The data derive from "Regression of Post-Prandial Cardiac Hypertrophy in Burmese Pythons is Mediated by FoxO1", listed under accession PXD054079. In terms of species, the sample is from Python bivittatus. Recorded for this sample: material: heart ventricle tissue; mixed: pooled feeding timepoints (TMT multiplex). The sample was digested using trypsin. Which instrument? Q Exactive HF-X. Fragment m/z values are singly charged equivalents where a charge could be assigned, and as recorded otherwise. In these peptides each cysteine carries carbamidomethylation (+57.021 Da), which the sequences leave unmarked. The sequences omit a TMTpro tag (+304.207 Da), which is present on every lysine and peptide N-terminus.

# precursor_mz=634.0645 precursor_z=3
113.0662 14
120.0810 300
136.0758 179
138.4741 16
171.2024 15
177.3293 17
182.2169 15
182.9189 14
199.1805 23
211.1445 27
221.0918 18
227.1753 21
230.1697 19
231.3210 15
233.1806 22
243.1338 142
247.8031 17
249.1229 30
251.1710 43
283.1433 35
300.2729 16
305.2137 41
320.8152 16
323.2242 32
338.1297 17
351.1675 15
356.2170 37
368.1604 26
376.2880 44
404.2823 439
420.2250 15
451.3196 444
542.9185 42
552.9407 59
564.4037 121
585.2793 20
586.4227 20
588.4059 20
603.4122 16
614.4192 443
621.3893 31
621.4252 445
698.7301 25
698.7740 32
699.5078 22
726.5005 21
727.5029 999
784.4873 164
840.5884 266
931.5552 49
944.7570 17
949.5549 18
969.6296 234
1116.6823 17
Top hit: VPLLLEFYGLK [99%]
Elemental formula: C81[13C]14H152N14[15N]4O21 | Precursor mass error: -0.7 ppm | Explained intensity: 87% | Cleavages seen: 9 of 10 | Source protein: Neutral alpha-glucosidase AB (GANAB, A0A9F2RC19) | Residues: 12-22 | Neutral mass: 1899.172 Da
Annotated peaks: 451.3196 -> y1, 564.4037 -> y2, 621.4252 -> y3, 784.4873 -> y4, 931.5552 -> y5, 404.2823 -> b1, 614.4192 -> b3, 727.5029 -> b4, 840.5884 -> b5, 969.6296 -> b6, 603.4122 -> y3-H2O, 376.2880 -> a1, 586.4227 -> a3, 699.5078 -> a4, 199.1805 -> internal LL-CO, 211.1445 -> internal PL, 221.0918 -> internal YG, 227.1753 -> internal LL, 243.1338 -> internal LE, 356.2170 -> internal LLE, 368.1604 -> internal FYG, 120.0810 -> imm(F), 136.0758 -> imm(Y), 305.2137 -> cleaved tag